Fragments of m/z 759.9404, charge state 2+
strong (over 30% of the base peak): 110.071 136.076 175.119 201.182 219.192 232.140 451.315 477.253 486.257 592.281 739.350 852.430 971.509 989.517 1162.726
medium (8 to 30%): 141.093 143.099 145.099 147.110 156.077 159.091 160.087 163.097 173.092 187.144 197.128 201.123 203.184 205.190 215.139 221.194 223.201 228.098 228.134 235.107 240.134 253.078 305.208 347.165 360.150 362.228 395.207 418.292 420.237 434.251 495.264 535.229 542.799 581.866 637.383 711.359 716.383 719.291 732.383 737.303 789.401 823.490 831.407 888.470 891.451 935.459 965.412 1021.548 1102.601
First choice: [iTRAQ8plex]-DGPSAGVTIITAL
ID confidence: 0.99
Not ruled out: -
Modifications: an iTRAQ 8-plex tag on the N-terminus; Precursor mass error: +3.6 ppm; Matched intensity: 13%; Species: Penaeus vannamei; Stretches of unproven order: G2-A5, I10-L13
Fragment annotation:
m/z 420.24: b1
m/z 732.38: b5
m/z 789.40: b6
m/z 888.47: b7
m/z 989.52: b8
m/z 1102.60: b9
m/z 971.51: b8-H2O

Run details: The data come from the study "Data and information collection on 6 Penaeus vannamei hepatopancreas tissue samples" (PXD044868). Sample organism: Penaeus vannamei. Sample conditions: material: hepatopancreas; treatment: white spot syndrome virus infection; time: 12 h post infection. Proteins were subjected to digestion with trypsin. The instrument used was Q Exactive HF.